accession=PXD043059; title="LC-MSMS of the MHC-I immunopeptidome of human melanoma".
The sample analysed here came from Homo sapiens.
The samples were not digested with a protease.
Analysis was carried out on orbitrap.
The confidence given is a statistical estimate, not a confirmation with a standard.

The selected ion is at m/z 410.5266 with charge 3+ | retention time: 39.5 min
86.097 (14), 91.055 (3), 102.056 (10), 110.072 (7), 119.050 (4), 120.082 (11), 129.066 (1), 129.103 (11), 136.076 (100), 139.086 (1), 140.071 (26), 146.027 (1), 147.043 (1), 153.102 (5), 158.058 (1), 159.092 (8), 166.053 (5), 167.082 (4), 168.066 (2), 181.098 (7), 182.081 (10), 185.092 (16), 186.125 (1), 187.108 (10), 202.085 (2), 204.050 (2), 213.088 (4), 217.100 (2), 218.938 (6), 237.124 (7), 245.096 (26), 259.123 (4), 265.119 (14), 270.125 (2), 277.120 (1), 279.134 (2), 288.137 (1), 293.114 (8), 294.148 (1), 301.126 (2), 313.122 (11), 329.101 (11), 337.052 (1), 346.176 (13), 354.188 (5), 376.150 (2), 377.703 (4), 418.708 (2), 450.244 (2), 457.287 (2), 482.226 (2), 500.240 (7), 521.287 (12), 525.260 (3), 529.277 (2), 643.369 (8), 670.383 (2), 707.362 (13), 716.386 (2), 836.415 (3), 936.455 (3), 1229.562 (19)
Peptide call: ETYEWARKM(ox) (prob. 99%)
Mods: oxidation on M9
Theoretical neutral mass: 1228.5547 Da
Error: +2.7 ppm
Cleavages seen: 6 of 8
Protein: Transcription elongation factor SPT6 (SUPT6H, Q7KZ85)
Species: Homo sapiens
Stretches of unproven order: E1-T2, A6-R7
Matched peaks:
86.097 14 n/a
91.055 3 n/a
102.056 10 a1
110.072 7 n/a
119.050 4 n/a
120.082 11 n/a
129.066 1 n/a
129.103 11 n/a
136.076 100 imm. Y
139.086 1 n/a
140.071 26 n/a
146.027 1 n/a
147.043 1 n/a
153.102 5 n/a
158.058 1 n/a
159.092 8 imm. W
166.053 5 y1
167.082 4 n/a
168.066 2 n/a
181.098 7 n/a
182.081 10 n/a
185.092 16 n/a
186.125 1 n/a
187.108 10 n/a
202.085 2 n/a
204.050 2 n/a
213.088 4 b2-H2O
217.100 2 n/a
218.938 6 n/a
237.124 7 n/a
245.096 26 n/a
259.123 4 n/a
265.119 14 n/a
270.125 2 n/a
277.120 1 y2-NH3
279.134 2 n/a
288.137 1 n/a
293.114 8 n/a
294.148 1 y2
301.126 2 n/a
313.122 11 n/a
329.101 11 n/a
337.052 1 n/a
346.176 13 n/a
354.188 5 y5++
376.150 2 b3-H2O
377.703 4 n/a
418.708 2 y6++
450.244 2 n/a
457.287 2 y4-CH4SO
482.226 2 n/a
500.240 7 y7++
521.287 12 y4
525.260 3 n/a
529.277 2 n/a
643.369 8 y5-CH4SO
670.383 2 n/a
707.362 13 y5
716.386 2 n/a
836.415 3 y6
936.455 3 n/a
1229.562 19 p